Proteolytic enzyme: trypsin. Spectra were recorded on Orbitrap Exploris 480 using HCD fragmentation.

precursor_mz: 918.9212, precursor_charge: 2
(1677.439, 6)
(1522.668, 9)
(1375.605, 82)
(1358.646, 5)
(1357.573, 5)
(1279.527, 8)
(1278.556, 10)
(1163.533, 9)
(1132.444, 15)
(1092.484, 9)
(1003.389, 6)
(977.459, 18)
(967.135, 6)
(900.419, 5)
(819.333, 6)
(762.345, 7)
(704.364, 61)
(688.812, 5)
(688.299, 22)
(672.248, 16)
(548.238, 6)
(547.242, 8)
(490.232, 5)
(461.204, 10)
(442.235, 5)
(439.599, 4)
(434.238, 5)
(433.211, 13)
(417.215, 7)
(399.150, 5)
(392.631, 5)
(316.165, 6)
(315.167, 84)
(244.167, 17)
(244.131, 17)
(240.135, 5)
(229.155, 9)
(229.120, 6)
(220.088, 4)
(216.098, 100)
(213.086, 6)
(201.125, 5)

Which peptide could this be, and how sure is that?
TNVFPDADGTDPYAEPK
Assignment confidence: 99%

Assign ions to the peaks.
int(PD)	213.09
b(2)	216.10
y(2)	244.17
b(3)	315.17
int(PDAD)	399.15
int(PYAE)	461.20
y(13) 2+	688.30
y(6)	704.36
y(9)	977.46
y(10)	1092.48
y(11)	1163.53
y(12)	1278.56
y(13)	1375.61
y(14)	1522.67

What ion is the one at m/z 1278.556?
The annotation at m/z 1278.556 is y(12), which stands for the last 12 residues (DADGTDPYAEPK), charge 1+.

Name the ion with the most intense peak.
The signal at m/z 216.098 is annotated b(2): the first 2 residues (TN), charge 1+.